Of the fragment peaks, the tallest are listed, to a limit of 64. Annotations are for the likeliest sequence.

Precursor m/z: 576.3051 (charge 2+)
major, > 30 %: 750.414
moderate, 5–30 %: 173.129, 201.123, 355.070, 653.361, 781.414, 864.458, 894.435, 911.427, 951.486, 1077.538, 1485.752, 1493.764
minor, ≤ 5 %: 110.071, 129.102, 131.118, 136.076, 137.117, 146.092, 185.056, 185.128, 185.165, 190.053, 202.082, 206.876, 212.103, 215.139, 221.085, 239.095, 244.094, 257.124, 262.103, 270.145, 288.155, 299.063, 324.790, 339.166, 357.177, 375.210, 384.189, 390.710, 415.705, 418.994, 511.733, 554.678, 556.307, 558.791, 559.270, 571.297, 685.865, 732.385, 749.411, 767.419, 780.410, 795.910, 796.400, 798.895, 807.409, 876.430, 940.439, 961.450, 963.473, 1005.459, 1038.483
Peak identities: 750.414 -> y7; 653.361 -> y6; 951.486 -> y9; 173.129 -> a2; 201.123 -> b2; 864.458 -> y8; 202.082 -> int SN; 384.189 -> b4-H2O; 270.145 -> b3-H2O; 185.128 -> y1; 288.155 -> b3; 212.103 -> int NP; 556.307 -> y5; 339.166 -> int PPGS
Peptide: SISNPPGSNLR[+10.0083]
Conf.: confident
Not ruled out: -
Formula: C41[13C]6H80N12[15N]4O17
Calculated mass: 1150.5970 Da
Error: -1.2 ppm
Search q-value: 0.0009
Protein match: Serine/threonine-protein kinase WNK1 (WNK1, Q9H4A3)
Location: 2370-2380
Order not shown by the fragments: S1-I2, G7-L10

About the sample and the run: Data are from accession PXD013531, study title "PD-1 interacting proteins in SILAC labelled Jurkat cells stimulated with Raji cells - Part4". The sample was sourced from Homo sapiens. Sample details: strain: Jurkat T cells with heavy-labelled Raji B cells; material: PD-1-OST affinity-purified complexes from cell lysate; extract: Strep-Tactin affinity purification. The digestion used trypsin. The spectra were recorded on Orbitrap Fusion Lumos. Fragments with a clear isotope pattern were recalculated as singly charged ions.